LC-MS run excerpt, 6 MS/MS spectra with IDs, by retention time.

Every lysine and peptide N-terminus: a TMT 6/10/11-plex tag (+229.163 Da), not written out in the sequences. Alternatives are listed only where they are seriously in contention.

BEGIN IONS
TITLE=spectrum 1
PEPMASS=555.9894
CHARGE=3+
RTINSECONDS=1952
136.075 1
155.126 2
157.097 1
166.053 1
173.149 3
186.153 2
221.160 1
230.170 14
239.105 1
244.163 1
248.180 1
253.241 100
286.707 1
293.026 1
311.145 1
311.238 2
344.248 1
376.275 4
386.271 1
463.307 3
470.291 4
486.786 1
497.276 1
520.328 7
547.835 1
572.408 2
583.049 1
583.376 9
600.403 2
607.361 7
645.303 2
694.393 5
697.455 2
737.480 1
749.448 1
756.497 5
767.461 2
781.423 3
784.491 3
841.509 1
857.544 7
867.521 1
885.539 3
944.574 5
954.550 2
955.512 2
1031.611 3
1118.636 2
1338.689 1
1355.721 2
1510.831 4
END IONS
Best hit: RTLPSTSSSGSK
Confidence: firm
Mods: only the fixed ones | Error: +0.0 ppm
Ion assignments:
whole tag 230.170
b_2²⁺ 244.163
y_1 376.275
b_1 386.271
y_2 463.307
b_2-NH3 470.291
b_7²⁺ 486.786
y_3 520.328
a_3 572.408
b_3-NH3 583.376
b_3 600.403
y_4 607.361
y_5 694.393
b_4 697.455
a_5 756.497
b_5-NH3 767.461
y_6 781.423
b_5 784.491
a_6 857.544
b_6-H2O 867.521
b_6 885.539
b_7-H2O 954.550

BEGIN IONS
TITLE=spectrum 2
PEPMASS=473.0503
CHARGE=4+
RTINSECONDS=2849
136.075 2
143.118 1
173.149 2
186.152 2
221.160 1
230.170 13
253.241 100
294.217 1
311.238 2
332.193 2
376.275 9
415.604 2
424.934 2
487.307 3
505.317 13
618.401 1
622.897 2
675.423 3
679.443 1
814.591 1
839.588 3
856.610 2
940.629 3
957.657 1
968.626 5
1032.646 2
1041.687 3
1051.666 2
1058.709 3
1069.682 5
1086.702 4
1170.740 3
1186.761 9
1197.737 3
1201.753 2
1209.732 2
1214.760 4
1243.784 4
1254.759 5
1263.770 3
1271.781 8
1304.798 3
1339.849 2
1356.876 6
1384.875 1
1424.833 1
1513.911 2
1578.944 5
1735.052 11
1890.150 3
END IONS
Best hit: KLRETQGIEK
Confidence: firm
Mods: only the fixed ones | Error: +0.4 ppm
Ion assignments:
whole tag 230.170
b_1²⁺ 294.217
y_1 376.275
y_2-H2O 487.307
y_2 505.317
y_3 618.401
y_4 675.423
b_3-NH3 839.588
b_3 856.610
b_4-NH3 968.626
a_5 1058.709
b_5-NH3 1069.682
b_5 1086.702
a_6 1186.761
b_6-NH3 1197.737
b_6 1214.760
a_7 1243.784
b_7-NH3 1254.759
b_7 1271.781
a_8 1356.876
b_8 1384.875
b_9 1513.911

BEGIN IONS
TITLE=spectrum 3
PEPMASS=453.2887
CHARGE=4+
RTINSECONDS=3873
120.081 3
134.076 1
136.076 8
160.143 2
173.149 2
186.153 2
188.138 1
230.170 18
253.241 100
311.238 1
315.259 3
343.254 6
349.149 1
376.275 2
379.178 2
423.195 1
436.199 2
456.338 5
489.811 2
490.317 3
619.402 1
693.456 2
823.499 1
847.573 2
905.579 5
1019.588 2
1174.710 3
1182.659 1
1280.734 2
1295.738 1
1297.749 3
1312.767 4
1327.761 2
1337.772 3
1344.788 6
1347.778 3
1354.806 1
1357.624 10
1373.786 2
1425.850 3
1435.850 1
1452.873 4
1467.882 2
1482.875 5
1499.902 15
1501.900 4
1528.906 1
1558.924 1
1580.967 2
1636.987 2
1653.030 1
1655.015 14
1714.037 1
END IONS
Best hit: ILYGRMKNK
Confidence: good
Mods: only the fixed ones | Error: -0.6 ppm
Ion assignments:
imm(Y) 136.076
whole tag 230.170
a_1 315.259
b_1 343.254
y_1 376.275
b_2 456.338
y_4²⁺ 489.811
y_2 490.317
b_3 619.402
y_3 847.573
y_6-NH3 1174.710
y_7-NH3 1337.772
y_7 1354.806
y_8 1467.882

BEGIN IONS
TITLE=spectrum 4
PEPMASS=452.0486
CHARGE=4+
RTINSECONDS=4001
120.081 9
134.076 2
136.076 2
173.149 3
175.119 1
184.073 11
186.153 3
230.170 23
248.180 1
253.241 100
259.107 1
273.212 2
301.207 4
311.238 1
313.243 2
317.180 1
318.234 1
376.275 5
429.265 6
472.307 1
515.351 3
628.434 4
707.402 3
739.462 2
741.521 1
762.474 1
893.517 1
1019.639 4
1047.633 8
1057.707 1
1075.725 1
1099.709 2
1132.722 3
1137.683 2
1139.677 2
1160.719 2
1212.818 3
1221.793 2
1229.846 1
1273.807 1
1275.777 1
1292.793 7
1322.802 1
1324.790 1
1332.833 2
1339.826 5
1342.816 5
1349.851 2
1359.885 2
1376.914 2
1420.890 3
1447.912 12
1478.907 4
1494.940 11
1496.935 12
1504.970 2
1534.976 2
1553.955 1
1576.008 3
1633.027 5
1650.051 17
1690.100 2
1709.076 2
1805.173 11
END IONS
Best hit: AQFGGKILRK
Confidence: firm
Mods: only the fixed ones | Error: -0.1 ppm
Ion assignments:
imm(F) 120.081
whole tag 230.170
a_1 273.212
b_1 301.207
y_1 376.275
b_2 429.265
y_2-NH3 515.351
y_3-NH3 628.434
y_4-NH3 741.521
a_6 1019.639
b_6 1047.633
a_7 1132.722
b_7 1160.719
y_7-NH3 1212.818
y_7 1229.846
b_8 1273.807
y_8-NH3 1359.885
y_8 1376.914
y_9 1504.970
precursor 1805.173

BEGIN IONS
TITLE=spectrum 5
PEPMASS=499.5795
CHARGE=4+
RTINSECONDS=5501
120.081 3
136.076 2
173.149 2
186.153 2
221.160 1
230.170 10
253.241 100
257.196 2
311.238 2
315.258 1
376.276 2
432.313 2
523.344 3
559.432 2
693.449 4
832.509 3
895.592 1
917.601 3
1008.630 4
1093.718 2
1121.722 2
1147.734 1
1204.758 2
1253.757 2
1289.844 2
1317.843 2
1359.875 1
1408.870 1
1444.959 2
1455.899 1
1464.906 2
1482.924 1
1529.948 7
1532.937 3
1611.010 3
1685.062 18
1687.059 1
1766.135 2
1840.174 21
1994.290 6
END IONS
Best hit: KMGGIKGLFK
Confidence: good
Mods: only the fixed ones | Error: +0.1 ppm
Ion assignments:
imm(F) 120.081
whole tag 230.170
y_1 376.276
y_2 523.344
a_1 559.432
y_4 693.449
b_4 832.509
b_7 1359.875
y_9 1408.870

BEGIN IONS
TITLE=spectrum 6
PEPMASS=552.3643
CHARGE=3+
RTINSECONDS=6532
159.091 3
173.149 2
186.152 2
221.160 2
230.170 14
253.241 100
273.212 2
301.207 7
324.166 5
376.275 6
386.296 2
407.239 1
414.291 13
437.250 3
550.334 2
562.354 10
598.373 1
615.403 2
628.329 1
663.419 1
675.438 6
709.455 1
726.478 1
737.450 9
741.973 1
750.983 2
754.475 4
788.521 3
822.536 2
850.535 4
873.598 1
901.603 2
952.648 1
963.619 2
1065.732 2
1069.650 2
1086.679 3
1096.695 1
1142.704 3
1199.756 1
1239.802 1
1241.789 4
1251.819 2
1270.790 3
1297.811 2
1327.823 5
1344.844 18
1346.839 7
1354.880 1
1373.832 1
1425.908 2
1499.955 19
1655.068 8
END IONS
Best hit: ALPSRILLWK
Confidence: firm
Mods: only the fixed ones | Error: +0.7 ppm
Ion assignments:
imm(W) 159.091
whole tag 230.170
a_1 273.212
b_1 301.207
y_1 376.275
a_2 386.296
b_2 414.291
y_2 562.354
b_4 598.373
y_3 675.438
a_5 726.478
b_5-NH3 737.450
b_5 754.475
y_4 788.521
b_6-NH3 850.535
y_5 901.603
b_7-NH3 963.619
y_8 1241.789
y_9 1354.880
precursor 1655.068

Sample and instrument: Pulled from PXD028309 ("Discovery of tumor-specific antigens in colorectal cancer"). organism=Homo sapiens. The study searches for MHC class I-presented tumor-specific antigens in colorectal cancer using a proteogenomic approach with personalized RNA-seq databases. Immunopeptidomes were profiled from colorectal cancer cell lines (four TMT-multiplexed technical replicates per line) and from patient tumors with matched normal adjacent tissue multiplexed in one run per patient. Conditions of this sample: material: colon tissue (tumor and matched normal adjacent tissue); clinical group: colorectal cancer patient; extract: MHC class I immunoprecipitation (W6/32); tmt channels: normal adjacent tissue (126) and tumor (127N). Peptides were generated by digestion with trypsin. Note that the instrument was Orbitrap Exploris 480.